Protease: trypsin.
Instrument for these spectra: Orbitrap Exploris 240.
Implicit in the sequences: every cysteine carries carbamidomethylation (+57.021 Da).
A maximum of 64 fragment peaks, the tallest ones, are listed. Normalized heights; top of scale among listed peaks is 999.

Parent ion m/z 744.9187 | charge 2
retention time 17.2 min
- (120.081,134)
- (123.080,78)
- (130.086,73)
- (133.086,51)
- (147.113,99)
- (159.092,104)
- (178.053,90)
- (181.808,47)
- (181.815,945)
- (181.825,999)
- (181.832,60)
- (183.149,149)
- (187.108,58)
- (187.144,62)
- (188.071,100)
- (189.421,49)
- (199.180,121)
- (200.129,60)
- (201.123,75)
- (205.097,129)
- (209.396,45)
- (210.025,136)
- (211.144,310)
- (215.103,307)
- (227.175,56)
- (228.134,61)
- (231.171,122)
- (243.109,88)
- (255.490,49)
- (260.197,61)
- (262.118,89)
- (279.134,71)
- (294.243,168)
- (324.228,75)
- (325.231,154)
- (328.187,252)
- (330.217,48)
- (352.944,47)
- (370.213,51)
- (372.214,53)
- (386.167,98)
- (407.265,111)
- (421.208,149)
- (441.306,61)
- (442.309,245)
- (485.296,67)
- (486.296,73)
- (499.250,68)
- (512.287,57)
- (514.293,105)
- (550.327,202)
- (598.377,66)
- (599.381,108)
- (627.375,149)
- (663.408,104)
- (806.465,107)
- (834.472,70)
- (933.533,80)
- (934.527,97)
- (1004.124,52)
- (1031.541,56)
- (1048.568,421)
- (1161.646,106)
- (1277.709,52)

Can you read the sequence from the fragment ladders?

The precursor has m/z 744.9187 and charge 2+, which gives a neutral mass of 1487.823 Da.

The y-ion series, read from the C-terminus, with a start of 19.018 (water plus a proton):
y1 147.113: +128.095 = K
y2 260.197: +113.084 = L/I
y3 407.265: +147.068 = F
y4 550.327: +143.062 = E(+14.02)
y5 663.408: +113.081 = L/I
y6 806.465: +143.057 = E(+14.02)
y7 934.527: +128.062 = Q
y8 1048.568: +114.041 = N
y9 1161.646: +113.078 = L/I
Intact peptide (MH+) less the final y ion: 327.18 = a gap of unknown composition

b ladder from the N-terminus, baseline proton = 1.007:
b2 215.103: +214.096 = possibly D + V
b3 328.187: +113.084 = L/I

These steps get as far as <gap 214.096>LLNQE[Methyl]LE[Methyl]FLK, leaving the gaps open. Leu and Ile weigh the same, so both are written L.

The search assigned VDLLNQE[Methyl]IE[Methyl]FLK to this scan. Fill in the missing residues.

- VD: calculated 214.095, observed 214.096
Peptide mass: 1487.824 Da (calculated).

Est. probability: 90%
Identified fragments:
120.081  immonium F
130.086  y1-NH3
147.113  y1
187.108  a2
215.103  b2
260.197  y2
328.187  b3
386.167  internal NQE[Methyl]
407.265  y3
499.250  internal LNQE[Methyl]
550.327  y4
663.408  y5
806.465  y6
934.527  y7
1031.541  y8-NH3
1048.568  y8
1161.646  y9